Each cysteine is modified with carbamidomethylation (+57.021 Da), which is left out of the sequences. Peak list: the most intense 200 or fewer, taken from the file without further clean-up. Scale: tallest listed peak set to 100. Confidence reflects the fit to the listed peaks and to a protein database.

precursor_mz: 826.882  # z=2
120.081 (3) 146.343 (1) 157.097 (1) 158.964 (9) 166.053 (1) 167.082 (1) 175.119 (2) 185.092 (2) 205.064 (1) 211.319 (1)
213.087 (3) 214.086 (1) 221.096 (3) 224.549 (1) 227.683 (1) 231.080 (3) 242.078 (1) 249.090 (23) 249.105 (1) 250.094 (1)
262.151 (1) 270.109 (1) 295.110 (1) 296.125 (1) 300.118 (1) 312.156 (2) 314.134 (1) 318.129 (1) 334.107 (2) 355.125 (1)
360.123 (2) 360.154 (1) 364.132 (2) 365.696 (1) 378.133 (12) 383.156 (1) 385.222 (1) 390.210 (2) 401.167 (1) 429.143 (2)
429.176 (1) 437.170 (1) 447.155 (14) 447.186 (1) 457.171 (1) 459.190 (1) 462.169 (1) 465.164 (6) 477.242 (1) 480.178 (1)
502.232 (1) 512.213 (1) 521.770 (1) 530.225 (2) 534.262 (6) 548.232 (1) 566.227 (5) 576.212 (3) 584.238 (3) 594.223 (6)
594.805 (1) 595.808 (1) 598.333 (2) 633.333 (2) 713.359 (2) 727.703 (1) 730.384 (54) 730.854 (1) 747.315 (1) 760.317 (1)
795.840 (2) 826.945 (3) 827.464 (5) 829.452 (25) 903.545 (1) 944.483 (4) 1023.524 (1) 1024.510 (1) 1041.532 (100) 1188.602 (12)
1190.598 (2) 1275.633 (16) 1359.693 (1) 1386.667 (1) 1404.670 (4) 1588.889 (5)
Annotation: 175.119 y1 +R | 262.151 y2 +S | 390.210 y4 +GA | 477.242 y5 +S | 534.262 y6 +G | 633.333 y7 +V | 730.384 y8 +P | 365.696 y8++ | 829.452 y9 +V | 944.483 y10 +D | 1041.532 y11 +P | 1188.602 y12 +F | 594.805 y12++ | 1275.633 y13 +S | 1404.670 y14 +E | 249.090 b2 +M[Oxidation]T | 378.133 b3 +E | 465.164 b4 +S | 713.359 y8-NH3 | 1023.524 y11-H2O | 1024.510 y11-NH3 | 1386.667 y14-H2O | 185.092 b2-CH4SO | 231.080 b2-H2O | 314.134 b3-CH4SO | 360.123 b3-H2O | 401.167 b4-CH4SO | 447.155 b4-H2O | 548.232 b5-CH4SO | 594.223 b5-H2O | 760.317 b7-CH4SO | 221.096 a2 | 437.170 a4 | 157.097 internal-VG | 213.087 internal-PD | 300.118 internal-TES-H2O | 312.156 internal-PDV | 318.129 internal-TES | 360.154 internal-FPD | 447.186 internal-SFPD | 120.081 immonium F | 250.094 b2 M+1
Sequence: M[Oxidation]TESFPDVPVGSGASR
Reliability: confident, 99%
Modified residues: oxidation on M1
Elemental formula: C69H109N19O26S
Theoretical neutral mass: 1651.7512 Da
Explained intensity: 82%
Backbone bonds with an ion: 13 of 15
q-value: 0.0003
Species: Nitrososphaera viennensis
Measured neutral mass: 1651.749 Da
Stretches of unproven order: M1-T2, G13-A14

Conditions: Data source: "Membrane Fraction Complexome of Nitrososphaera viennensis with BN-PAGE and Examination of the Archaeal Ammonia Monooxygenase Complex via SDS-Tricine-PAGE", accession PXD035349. Organism: Nitrososphaera viennensis EN76. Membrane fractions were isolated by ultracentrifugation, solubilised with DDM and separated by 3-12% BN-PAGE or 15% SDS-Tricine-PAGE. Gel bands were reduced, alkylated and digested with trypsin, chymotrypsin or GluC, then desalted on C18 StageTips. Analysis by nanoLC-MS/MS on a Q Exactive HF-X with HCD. The digest was prepared with trypsin. Where isotope peaks gave a fragment's charge, it was converted to its singly charged m/z.